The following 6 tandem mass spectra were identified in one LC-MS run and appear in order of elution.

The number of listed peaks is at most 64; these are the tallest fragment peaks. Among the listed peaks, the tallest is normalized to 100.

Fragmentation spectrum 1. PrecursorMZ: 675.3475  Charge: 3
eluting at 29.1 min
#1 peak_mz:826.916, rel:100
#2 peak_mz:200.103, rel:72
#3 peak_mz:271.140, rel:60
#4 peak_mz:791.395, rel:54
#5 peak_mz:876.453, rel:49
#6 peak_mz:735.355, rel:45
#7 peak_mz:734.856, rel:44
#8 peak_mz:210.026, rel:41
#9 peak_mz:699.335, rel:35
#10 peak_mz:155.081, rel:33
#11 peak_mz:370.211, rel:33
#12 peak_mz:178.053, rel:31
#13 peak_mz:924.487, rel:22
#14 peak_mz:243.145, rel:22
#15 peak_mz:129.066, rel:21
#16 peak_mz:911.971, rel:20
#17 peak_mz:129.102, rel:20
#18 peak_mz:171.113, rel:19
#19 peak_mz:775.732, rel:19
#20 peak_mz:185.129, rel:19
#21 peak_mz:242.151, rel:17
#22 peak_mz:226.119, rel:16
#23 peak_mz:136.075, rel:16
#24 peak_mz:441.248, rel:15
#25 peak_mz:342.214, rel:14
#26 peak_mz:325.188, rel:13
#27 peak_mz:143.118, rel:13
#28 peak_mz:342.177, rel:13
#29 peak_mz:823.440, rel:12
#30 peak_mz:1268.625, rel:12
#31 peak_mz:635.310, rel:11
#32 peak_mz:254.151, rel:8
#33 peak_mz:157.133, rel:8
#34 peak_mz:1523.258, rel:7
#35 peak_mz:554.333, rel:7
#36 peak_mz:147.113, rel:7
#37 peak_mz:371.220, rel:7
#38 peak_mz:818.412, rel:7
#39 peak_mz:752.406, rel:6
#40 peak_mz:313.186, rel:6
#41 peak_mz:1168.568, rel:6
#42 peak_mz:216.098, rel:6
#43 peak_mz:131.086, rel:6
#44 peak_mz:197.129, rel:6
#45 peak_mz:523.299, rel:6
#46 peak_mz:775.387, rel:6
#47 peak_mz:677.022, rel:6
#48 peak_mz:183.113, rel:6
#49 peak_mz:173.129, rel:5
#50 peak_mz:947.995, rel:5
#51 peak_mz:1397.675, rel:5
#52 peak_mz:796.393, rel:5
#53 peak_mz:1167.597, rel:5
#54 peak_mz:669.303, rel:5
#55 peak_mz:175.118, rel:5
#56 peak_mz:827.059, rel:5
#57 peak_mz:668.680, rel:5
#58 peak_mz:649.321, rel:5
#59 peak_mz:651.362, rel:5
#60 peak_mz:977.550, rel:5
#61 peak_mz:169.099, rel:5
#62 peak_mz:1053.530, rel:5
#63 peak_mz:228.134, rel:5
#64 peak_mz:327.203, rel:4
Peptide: GAAAVALAETNETATQYGRK isolated at M+2
Chance of being right: 0.99
Monoisotopic mass: 2021.0178 Da
Explained intensity: 74%
Taxon: Dictyostelium discoideum
Labelled peaks: b2 = 129.066; y1-H2O = 129.102; imm. Y = 136.075; internal AV-CO = 143.118; y1 = 147.113; internal AL-CO = 157.133; internal AV = 171.113; internal AL = 185.129; b3 = 200.103; internal TN = 216.098; internal AAV = 242.151; a4 = 243.145; b4 = 271.140; internal AAAV = 313.186; a5 = 342.214; b5 = 370.211; b6 = 441.248; y4 = 523.299; b7 = 554.333; y5 = 651.362; prec-H2O+++ = 668.680; y12++ = 699.335; y13++ = 734.856; y13++ iso1 = 735.355; y6 = 752.406; y14++ = 791.395; y15-NH3++ = 818.412; y7 = 823.440; y15++ = 826.916; y16++ = 876.453; y17++ = 911.971; y8 = 924.487; y9 = 1053.530; y10 = 1167.597; y11 = 1268.625; y12 = 1397.675

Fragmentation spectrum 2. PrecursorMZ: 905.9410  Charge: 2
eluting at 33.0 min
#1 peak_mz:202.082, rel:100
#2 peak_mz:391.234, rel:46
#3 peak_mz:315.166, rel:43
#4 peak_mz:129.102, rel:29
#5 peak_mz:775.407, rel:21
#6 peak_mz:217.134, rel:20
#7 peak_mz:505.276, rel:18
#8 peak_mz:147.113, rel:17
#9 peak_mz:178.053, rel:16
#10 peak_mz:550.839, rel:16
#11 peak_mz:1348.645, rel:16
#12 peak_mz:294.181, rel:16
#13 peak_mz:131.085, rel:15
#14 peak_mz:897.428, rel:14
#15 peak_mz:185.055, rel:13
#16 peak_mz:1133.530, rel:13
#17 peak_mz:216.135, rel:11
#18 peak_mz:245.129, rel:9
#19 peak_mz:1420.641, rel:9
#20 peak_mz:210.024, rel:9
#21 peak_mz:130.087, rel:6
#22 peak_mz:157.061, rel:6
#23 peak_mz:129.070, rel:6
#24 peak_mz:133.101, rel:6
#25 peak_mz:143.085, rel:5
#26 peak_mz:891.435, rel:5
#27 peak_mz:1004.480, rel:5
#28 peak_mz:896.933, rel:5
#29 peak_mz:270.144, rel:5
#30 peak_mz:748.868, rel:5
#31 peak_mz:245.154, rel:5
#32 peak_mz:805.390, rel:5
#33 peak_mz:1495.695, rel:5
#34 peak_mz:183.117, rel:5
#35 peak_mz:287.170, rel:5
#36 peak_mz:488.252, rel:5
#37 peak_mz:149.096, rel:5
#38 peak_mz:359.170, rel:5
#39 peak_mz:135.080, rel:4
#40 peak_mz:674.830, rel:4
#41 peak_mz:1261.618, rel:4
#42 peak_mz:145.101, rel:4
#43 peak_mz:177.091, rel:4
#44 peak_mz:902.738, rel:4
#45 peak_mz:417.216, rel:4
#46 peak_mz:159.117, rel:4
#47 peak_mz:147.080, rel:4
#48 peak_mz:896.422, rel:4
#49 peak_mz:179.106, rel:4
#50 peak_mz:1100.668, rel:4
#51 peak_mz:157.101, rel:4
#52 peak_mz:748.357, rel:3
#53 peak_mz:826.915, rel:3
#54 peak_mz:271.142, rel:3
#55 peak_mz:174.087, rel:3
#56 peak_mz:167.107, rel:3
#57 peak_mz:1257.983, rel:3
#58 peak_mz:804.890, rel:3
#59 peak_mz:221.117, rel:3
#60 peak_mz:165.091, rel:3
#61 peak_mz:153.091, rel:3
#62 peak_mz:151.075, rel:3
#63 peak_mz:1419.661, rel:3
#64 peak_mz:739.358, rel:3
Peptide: SNLFSKENDGGGVNPFK isolated at M+1
Chance of being right: 0.99
Monoisotopic mass: 1808.8693 Da
Explained intensity: 69%
Taxon: Dictyostelium discoideum
Labelled peaks: y1-H2O = 129.102; y1-NH3 = 130.087; y1 = 147.113; a2 = 174.087; b2-NH3 = 185.055; b2 = 202.082; internal SK = 216.135; internal PF-CO = 217.134; internal PF = 245.129; internal GVN = 271.142; a3 = 287.170; y2 = 294.181; b3 = 315.166; internal NPF = 359.170; y3 = 391.234; y4-NH3 = 488.252; y4 = 505.276; y13++ = 674.830; y14-H2O++ = 739.358; y14++ = 748.357; y8 = 775.407; prec-NH3++ = 896.933; prec-NH3++ iso1 = 897.428; y10 = 1004.480; y11 = 1133.530; y12 = 1261.618; y13 = 1348.645; b14 = 1419.661

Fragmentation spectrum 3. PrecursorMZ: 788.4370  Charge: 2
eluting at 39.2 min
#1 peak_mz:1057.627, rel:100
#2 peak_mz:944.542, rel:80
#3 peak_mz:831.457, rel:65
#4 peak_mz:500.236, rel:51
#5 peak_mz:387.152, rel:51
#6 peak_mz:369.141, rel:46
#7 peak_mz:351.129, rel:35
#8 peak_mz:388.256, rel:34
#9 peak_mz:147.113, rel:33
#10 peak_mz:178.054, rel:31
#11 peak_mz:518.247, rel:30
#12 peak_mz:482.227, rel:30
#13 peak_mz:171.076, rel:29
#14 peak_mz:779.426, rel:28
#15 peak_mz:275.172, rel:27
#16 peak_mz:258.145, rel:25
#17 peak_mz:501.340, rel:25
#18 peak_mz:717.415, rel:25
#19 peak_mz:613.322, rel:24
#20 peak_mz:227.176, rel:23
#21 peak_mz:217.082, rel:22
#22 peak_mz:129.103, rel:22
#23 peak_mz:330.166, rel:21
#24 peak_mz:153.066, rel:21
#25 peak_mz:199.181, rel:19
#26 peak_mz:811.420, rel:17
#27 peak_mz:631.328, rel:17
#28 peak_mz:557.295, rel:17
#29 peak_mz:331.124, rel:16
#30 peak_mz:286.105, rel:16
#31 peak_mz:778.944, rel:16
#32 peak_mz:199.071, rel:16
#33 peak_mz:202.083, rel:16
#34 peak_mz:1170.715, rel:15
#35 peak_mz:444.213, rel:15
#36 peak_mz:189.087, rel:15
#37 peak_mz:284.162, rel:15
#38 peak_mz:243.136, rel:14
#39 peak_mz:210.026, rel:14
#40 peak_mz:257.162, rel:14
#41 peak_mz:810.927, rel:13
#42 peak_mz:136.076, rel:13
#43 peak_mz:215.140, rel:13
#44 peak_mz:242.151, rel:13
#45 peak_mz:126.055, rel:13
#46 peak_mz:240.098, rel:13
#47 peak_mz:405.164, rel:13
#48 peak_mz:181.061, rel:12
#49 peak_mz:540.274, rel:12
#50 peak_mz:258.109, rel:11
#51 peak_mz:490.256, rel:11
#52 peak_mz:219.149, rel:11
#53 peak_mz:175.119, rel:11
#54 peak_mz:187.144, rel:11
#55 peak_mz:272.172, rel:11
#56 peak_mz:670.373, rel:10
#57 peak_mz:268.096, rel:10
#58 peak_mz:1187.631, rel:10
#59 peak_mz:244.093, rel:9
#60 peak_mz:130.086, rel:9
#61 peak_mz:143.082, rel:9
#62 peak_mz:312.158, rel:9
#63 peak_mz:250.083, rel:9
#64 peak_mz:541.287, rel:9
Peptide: ESSTIILNSELLQK isolated at M+1
Chance of being right: 0.99
Monoisotopic mass: 1573.8563 Da
Explained intensity: 66%
Taxon: Dictyostelium discoideum
Labelled peaks: y1-H2O = 129.103; y1-NH3 = 130.086; y1 = 147.113; internal TI-CO = 187.144; a2 = 189.087; b2-H2O = 199.071; internal II-CO = 199.181; internal NS = 202.083; internal TI = 215.140; b2 = 217.082; internal II = 227.176; internal LQ = 242.151; internal EL = 243.136; y2-H2O = 257.162; y2-NH3 = 258.145; y2 = 275.172; b3-H2O = 286.105; internal SEL-H2O = 312.158; internal SEL = 330.166; internal NSE = 331.124; b4-H2O = 387.152; y3 = 388.256; b4 = 405.164; internal LNSE = 444.213; b5-H2O = 500.236; y4 = 501.340; b5 = 518.247; b6-H2O = 613.322; b6 = 631.328; y6 = 717.415; prec-NH3++ = 779.426; y7 = 831.457; y8 = 944.542; y9 = 1057.627; y10 = 1170.715

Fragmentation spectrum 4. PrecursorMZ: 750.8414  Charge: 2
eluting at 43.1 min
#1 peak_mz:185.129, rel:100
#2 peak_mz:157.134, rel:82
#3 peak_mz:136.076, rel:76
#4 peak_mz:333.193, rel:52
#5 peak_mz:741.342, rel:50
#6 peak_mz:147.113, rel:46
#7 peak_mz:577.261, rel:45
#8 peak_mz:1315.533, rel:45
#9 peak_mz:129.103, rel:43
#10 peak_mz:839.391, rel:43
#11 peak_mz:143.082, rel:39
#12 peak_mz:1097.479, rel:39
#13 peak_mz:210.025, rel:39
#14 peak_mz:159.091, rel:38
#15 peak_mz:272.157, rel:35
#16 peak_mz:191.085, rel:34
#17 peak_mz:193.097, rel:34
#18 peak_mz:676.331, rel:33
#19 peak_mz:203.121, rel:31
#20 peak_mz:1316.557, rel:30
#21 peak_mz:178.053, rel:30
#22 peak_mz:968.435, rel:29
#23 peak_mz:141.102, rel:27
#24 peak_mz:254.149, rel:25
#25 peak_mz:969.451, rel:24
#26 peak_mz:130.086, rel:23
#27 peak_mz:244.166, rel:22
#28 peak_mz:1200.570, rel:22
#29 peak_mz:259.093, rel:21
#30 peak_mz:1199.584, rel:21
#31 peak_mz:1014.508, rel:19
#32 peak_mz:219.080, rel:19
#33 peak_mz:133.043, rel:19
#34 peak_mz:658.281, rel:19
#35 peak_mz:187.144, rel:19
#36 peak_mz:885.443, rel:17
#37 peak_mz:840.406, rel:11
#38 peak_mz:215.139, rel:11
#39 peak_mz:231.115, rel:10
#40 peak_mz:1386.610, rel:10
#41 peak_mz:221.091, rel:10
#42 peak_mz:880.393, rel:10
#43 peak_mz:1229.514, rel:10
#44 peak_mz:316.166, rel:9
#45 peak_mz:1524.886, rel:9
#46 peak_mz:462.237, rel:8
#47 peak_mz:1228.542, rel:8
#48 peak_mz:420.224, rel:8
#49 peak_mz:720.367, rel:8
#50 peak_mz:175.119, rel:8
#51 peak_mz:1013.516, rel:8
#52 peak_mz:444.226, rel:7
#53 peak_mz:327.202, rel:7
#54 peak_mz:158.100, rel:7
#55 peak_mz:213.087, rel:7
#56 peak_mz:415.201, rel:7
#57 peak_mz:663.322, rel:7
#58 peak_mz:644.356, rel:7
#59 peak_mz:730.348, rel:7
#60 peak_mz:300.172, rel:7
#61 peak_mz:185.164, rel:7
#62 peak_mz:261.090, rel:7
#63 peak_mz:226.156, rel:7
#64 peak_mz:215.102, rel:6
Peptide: LASMEEYVDEWK isolated at M+1
Chance of being right: 0.99
Monoisotopic mass: 1498.6650 Da
Explained intensity: 60%
Taxon: Dictyostelium discoideum
Labelled peaks: y1-H2O = 129.103; y1-NH3 = 130.086; imm. Y = 136.076; y1 = 147.113; a2 = 157.134; imm. W = 159.091; b2 = 185.129; internal SM-CO = 191.085; internal VD = 215.102; internal SM = 219.080; a3 = 244.166; b3-H2O = 254.149; internal EE = 259.093; internal ME = 261.090; b3 = 272.157; y2-NH3 = 316.166; y2 = 333.193; y3-H2O = 444.226; y3 = 462.237; y4 = 577.261; y10++ = 658.281; y5 = 676.331; prec-H2O++ = 741.342; y6 = 839.391; y7 = 968.435; y8 = 1097.479

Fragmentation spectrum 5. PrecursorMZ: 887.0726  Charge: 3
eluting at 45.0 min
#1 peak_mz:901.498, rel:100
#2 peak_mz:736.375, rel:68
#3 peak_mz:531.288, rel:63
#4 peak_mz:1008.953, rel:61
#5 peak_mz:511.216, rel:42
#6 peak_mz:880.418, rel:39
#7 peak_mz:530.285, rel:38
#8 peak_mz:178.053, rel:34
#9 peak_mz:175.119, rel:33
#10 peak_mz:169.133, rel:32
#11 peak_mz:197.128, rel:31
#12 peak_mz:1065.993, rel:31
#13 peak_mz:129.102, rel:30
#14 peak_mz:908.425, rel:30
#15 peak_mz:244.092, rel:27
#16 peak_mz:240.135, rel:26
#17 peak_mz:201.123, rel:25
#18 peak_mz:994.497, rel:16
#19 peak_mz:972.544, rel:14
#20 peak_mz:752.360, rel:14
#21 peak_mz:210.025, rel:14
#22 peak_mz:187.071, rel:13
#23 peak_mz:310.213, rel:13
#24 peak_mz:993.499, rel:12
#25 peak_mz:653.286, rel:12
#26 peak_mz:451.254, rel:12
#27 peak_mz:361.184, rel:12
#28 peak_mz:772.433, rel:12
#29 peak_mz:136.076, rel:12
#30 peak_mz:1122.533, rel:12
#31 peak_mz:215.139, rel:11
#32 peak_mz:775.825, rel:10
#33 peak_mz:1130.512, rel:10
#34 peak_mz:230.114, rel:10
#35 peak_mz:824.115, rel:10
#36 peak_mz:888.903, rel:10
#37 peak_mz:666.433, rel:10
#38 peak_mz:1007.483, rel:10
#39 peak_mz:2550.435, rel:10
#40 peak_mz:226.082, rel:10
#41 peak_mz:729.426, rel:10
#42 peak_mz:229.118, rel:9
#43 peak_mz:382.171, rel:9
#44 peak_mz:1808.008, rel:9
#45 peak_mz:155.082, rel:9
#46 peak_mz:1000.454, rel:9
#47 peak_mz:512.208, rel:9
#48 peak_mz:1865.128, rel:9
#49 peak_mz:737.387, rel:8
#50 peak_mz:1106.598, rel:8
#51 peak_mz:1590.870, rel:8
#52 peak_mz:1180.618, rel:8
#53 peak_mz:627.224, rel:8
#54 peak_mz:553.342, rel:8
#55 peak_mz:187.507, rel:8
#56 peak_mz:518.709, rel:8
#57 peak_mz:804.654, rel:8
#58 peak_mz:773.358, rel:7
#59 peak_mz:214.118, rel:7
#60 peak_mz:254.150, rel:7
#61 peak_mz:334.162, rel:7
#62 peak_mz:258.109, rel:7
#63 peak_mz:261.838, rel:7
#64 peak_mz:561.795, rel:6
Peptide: EGVNEIGDDIANTAHDVGDGFANTAR isolated at M+1
Chance of being right: 0.90
Monoisotopic mass: 2657.1954 Da
Explained intensity: 26%
Taxon: Dictyostelium discoideum
Labelled peaks: y1 = 175.119; b2 = 187.071; b4-H2O = 382.171; b5-H2O = 511.216; b5-NH3 = 512.208; y7 = 736.375; y15++ = 773.358; y9 = 908.425; y20-NH3++ = 1000.454; y10 = 1007.483; y20++ = 1008.953; y11 = 1122.533

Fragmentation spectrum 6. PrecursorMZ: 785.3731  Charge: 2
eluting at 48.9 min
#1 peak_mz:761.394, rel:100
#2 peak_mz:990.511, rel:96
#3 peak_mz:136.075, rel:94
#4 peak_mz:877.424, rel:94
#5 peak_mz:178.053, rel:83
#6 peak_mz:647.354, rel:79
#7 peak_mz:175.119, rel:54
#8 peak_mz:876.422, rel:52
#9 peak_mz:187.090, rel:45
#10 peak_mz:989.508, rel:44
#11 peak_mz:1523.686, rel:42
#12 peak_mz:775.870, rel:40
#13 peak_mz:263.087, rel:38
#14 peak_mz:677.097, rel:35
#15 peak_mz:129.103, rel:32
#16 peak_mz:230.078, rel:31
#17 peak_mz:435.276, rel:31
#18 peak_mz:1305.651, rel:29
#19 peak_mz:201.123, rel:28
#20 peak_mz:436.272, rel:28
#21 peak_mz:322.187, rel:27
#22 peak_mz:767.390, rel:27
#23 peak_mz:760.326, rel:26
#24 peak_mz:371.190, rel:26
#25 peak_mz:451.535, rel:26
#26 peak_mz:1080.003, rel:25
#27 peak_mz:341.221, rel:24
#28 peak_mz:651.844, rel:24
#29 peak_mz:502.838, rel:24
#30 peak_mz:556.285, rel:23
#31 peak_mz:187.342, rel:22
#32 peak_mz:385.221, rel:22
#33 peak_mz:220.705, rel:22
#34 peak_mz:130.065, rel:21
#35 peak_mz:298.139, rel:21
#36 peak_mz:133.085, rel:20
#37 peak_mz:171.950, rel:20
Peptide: MMDSLLDNPDIFR isolated at M+3
Chance of being right: 0.99
Monoisotopic mass: 1565.7218 Da
Explained intensity: 42%
Taxon: Dictyostelium discoideum
Labelled peaks: y1 = 175.119; b2 = 263.087; y2 = 322.187; y3 = 435.276; y5 = 647.354; y6 = 761.394; y7 = 876.422; y7 iso1 = 877.424; y8 = 989.508; y8 iso1 = 990.511

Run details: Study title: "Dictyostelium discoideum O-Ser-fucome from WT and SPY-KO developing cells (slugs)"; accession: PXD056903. Species: Dictyostelium discoideum. O-fucosylated proteins of Dictyostelium discoideum slugs were captured by immunoprecipitation with anti-O-Ser-fucose antibodies. Wild-type AX3 was compared with a spy knockout lacking the O-fucosyltransferase, using three biological replicates with three technical replicates each. Recorded for this sample: strain: AX3; genotype: wild type; treatment: immunoprecipitation with anti-O-Ser-fucose antibody; extract: anti-FOS immunoprecipitate. The proteins were cleaved with trypsin. Fragmentation by HCD; spectra measured on Q Exactive Plus.